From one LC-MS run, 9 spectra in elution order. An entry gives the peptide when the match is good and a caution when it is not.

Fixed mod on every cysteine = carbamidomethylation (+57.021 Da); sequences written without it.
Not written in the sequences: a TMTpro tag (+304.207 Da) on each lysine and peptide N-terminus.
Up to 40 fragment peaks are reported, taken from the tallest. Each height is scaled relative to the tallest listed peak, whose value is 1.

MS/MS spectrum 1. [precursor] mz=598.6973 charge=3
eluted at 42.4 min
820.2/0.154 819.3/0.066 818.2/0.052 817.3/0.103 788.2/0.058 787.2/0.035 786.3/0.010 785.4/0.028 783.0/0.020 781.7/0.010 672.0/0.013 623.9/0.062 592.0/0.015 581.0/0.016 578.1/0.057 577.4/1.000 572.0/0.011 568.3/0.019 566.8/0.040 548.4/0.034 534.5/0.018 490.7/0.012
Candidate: M[Oxidation]SFQKPK (fair)
Precursor neutral mass: 1793.070 Da
Fragment assignments: 548.4 = y2+; 623.9 = b5++

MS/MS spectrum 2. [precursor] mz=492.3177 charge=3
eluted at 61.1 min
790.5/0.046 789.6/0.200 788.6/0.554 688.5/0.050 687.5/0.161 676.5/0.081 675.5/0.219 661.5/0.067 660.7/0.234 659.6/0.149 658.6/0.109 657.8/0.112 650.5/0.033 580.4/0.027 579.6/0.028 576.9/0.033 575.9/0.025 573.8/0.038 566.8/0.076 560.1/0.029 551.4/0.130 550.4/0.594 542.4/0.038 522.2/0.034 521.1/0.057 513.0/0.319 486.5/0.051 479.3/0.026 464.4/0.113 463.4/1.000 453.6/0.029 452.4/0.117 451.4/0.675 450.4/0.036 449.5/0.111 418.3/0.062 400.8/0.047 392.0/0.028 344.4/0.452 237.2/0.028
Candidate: none found
Precursor neutral mass: 1473.931 Da

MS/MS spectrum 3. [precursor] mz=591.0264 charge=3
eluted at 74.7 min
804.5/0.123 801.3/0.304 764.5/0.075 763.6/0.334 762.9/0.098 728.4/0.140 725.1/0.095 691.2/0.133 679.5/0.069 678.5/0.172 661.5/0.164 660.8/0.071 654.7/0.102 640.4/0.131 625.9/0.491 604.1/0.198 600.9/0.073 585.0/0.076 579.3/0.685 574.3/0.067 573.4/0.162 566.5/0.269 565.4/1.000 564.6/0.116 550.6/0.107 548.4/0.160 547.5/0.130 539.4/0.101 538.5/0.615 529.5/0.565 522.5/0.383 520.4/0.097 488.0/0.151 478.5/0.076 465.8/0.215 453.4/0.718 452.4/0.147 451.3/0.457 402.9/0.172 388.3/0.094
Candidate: AMLALTSTLNK (good)
Chemical formula: C66[13C]14H141N15[15N]4O22S; Calculated mass: 1770.0570 Da; Protein's organism: Homo sapiens; Precursor neutral mass: 1770.057 Da; Order not fixed by the main ion series: A1-L5, S7-T8
Fragment assignments: 402.9 = b5++; 451.3 = y1+; 452.4 = y1+ iso1; 453.4 = b6++; 488.0 = b7-H2O++; 538.5 = b8-H2O++; 547.5 = b8++; 565.4 = y2+; 566.5 = y2+ iso1; 585.0 = precursor-H2O+++; 604.1 = b9++; 660.8 = b10++; 678.5 = y3+; 679.5 = y3+ iso1; 804.5 = b5+

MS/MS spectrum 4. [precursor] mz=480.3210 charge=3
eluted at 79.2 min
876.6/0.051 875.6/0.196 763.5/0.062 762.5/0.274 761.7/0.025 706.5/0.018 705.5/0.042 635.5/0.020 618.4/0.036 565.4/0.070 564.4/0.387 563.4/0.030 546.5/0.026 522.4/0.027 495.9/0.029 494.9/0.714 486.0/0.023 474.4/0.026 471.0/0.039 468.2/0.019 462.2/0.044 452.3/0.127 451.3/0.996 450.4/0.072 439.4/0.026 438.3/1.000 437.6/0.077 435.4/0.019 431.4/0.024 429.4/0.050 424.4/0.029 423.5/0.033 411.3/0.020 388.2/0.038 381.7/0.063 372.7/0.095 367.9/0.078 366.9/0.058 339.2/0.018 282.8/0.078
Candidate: SLLSGLLK (good)
Chemical formula: C54[13C]14H121N11[15N]4O17; Calculated mass: 1437.9416 Da; Protein's organism: Homo sapiens; Precursor neutral mass: 1437.941 Da; Order not fixed by the main ion series: S1-L3
Fragment assignments: 282.8 = y2++; 367.9 = y4++; 372.7 = b5-H2O++; 381.7 = b5++; 411.3 = y5++; 438.3 = b6++; 451.3 = y1+; 452.3 = y1+ iso1; 494.9 = b7++; 564.4 = y2+; 565.4 = y2+ iso1; 618.4 = b3+; 705.5 = b4+; 706.5 = b4+ iso1; 762.5 = b5+; 763.5 = b5+ iso1; 875.6 = b6+; 876.6 = b6+ iso1

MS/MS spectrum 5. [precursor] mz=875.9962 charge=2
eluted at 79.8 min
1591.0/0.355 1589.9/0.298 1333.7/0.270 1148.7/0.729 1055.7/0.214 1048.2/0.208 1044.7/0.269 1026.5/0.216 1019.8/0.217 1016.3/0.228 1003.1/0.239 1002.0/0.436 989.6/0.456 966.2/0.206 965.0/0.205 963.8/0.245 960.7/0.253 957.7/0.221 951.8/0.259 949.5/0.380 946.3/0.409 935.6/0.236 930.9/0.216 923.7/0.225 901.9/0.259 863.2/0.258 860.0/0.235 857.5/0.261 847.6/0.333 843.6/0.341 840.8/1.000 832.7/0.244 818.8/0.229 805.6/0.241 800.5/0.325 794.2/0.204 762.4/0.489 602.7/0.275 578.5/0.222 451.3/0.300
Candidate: ICPLYWYK (tentative)
Precursor neutral mass: 1749.978 Da
Fragment assignments: 451.3 = y1+; 578.5 = b2+; 800.5 = y3+; 951.8 = b5+; 1333.7 = y7+

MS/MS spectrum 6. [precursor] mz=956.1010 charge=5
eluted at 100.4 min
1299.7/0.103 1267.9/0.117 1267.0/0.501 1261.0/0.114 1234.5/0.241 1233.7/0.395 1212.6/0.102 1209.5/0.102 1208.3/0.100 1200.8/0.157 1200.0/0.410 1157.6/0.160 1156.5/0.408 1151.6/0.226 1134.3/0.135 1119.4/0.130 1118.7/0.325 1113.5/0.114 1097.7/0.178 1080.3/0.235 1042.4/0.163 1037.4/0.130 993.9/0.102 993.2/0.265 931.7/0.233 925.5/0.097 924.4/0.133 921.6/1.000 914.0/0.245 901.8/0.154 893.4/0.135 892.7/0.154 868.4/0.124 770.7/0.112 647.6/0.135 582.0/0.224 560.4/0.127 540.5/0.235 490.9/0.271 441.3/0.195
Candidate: no peptide assigned
Precursor neutral mass: 4775.469 Da

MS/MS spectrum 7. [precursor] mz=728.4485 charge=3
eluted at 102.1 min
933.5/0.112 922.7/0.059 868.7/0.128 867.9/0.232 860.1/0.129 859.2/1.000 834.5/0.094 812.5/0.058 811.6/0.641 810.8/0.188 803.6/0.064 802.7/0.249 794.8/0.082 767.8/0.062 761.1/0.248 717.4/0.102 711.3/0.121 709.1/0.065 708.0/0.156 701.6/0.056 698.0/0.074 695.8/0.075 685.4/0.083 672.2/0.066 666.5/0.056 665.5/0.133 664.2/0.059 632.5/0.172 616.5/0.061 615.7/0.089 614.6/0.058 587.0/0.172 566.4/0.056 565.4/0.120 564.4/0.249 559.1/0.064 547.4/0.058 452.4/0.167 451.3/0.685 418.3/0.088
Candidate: unidentified
Precursor neutral mass: 2182.324 Da

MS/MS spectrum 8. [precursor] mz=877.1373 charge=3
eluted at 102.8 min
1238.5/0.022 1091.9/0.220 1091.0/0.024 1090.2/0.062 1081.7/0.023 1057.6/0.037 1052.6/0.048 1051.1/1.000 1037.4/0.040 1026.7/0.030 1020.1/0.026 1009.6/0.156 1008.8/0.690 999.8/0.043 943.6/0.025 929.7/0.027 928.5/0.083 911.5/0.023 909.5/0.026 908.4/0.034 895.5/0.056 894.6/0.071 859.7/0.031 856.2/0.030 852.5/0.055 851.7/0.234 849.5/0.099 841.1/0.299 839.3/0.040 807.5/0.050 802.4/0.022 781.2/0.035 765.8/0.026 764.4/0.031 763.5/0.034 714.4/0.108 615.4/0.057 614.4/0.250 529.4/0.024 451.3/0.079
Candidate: VMGFGLYLMDGNVSNIYK (good)
Chemical formula: C108[13C]14H191N23[15N]4O32S2; Calculated mass: 2628.3941 Da; Protein's organism: Homo sapiens; Precursor neutral mass: 2628.390 Da; Order not fixed by the main ion series: V1-V13, S14-I16
Fragment assignments: 451.3 = y1+; 614.4 = y2+; 615.4 = y2+ iso1; 851.7 = b13++; 911.5 = y5-NH3+; 928.5 = y5+; 929.7 = y5+ iso1; 1008.8 = b16++; 1090.2 = b17++

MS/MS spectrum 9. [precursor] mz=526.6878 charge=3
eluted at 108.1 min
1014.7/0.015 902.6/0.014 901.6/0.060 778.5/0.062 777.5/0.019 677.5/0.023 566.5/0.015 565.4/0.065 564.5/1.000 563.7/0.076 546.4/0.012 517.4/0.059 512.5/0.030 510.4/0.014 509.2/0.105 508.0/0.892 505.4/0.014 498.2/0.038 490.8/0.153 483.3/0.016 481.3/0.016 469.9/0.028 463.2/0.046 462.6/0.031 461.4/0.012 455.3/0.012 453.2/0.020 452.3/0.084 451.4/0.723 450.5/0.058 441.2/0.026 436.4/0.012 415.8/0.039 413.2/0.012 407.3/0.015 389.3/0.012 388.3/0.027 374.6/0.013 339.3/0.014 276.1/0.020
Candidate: RRGVGAIIK (fair); else LGLLEALLK (speculative)
Precursor neutral mass: 1577.042 Da
Fragment assignments for the leading candidate: 415.8 = b5++; 451.4 = y1+; 452.3 = y1+ iso1; 508.0 = b7++; 564.5 = y2+; 565.4 = y2+ iso1; 677.5 = y3+; 901.6 = b6+; 902.6 = b6+ iso1

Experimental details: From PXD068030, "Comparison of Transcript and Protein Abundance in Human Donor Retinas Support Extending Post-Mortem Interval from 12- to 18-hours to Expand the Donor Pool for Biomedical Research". This sample is of Homo sapiens origin. Recorded for this sample: material: retina (macular punch inferior to fovea); mixed in multiplex: post-mortem interval 12 h and 18 h, 7 donors; fraction: high pH fraction 40% acetonitrile. The digestion used trypsin. The spectra come from Orbitrap Eclipse, and fragmentation was by CID. Expect fragment mass errors of up to 0.5 m/z.